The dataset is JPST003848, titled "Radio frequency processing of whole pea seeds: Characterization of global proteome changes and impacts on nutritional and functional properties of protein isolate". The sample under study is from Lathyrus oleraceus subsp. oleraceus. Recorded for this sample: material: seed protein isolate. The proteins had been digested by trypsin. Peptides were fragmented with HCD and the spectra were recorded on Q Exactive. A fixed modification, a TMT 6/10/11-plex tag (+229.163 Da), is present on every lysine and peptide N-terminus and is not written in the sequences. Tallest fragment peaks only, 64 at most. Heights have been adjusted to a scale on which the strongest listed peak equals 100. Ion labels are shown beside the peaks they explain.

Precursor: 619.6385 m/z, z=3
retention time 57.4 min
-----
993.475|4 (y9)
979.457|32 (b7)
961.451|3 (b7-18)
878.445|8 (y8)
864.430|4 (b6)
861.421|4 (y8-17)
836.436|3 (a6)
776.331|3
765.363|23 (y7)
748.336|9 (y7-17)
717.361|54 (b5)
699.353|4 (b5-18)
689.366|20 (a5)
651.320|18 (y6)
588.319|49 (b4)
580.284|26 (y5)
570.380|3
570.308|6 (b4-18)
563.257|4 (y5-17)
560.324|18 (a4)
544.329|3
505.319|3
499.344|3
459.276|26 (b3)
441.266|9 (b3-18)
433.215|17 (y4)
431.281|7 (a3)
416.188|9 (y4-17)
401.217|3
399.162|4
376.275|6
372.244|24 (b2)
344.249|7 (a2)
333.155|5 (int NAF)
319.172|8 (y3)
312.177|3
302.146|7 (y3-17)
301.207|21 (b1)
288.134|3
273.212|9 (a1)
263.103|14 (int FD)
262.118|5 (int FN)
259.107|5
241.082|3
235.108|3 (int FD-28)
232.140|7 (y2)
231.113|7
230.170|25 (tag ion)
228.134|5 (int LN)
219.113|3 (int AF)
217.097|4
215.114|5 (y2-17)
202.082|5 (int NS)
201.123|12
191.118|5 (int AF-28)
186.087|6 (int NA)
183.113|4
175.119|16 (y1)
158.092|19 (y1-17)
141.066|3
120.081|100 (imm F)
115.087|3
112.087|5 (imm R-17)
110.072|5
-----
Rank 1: AASEEFDLNAFNSGR (confidence 99%)
Theoretical neutral mass: 1855.8903 Da
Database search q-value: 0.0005
Residues the ladder does not order: none